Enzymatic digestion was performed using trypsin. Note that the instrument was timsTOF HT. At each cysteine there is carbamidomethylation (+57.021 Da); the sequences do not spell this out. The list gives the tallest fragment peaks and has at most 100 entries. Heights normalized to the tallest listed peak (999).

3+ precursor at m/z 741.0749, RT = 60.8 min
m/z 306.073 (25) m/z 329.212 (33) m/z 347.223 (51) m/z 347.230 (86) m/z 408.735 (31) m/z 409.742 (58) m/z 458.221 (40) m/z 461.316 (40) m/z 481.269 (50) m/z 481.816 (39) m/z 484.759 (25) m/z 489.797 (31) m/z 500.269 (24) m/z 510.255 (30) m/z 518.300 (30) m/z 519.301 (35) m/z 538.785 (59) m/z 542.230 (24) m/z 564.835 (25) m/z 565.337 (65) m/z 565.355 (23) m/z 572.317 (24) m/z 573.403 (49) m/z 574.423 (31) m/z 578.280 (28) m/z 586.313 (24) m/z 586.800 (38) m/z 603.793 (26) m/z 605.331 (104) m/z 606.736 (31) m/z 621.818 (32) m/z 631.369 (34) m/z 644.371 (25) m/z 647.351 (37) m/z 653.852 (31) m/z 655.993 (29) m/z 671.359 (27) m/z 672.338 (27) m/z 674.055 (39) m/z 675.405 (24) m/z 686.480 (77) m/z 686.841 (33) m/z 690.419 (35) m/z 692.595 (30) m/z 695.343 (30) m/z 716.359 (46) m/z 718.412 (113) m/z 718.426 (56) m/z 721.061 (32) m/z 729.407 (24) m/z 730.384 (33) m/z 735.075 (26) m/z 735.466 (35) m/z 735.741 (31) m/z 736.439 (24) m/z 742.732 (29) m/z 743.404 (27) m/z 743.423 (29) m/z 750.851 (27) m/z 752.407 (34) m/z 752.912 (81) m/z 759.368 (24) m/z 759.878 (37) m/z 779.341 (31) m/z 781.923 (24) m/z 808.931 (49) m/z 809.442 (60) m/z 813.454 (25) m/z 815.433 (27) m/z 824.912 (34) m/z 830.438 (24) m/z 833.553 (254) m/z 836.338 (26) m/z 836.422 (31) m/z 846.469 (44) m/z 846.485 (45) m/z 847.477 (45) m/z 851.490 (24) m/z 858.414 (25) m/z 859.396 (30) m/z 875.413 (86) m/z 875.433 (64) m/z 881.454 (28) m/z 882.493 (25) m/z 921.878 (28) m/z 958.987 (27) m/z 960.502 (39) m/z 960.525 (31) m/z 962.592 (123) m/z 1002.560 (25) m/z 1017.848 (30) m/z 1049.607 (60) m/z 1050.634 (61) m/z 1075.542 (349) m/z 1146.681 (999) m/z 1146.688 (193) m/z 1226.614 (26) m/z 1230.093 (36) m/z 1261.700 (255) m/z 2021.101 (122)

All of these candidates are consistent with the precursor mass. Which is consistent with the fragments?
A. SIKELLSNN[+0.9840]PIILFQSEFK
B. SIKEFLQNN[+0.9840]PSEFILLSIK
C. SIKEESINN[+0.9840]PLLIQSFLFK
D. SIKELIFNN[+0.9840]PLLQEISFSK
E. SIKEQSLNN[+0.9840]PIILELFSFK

B; SIKEFLQNN[+0.9840]PSEFILLSIK.

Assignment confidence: very high
Explained peaks: {"b3": 329.212, "y3": 347.230, "internal IKEF": 518.300, "y10-H2O 2+": 564.835, "y10-NH3 2+": 565.337, "y5": 573.403, "b10-NH3 2+": 578.280, "b10 2+": 586.800, "b5": 605.331, "y6": 686.480, "a6": 690.419, "b6": 718.412, "parent-H2O 3+": 735.075, "y13-H2O 2+": 743.404, "y13 2+": 752.407, "b13-H2O 2+": 759.368, "b14 2+": 824.912, "y7": 833.553, "b7": 846.469, "b7 13C": 847.477, "b15 2+": 881.454, "y15 2+": 882.493, "b8": 960.525, "y8": 962.592, "y9": 1049.607, "b9": 1075.542, "y10": 1146.681, "y11": 1261.700, "y17": 2021.101}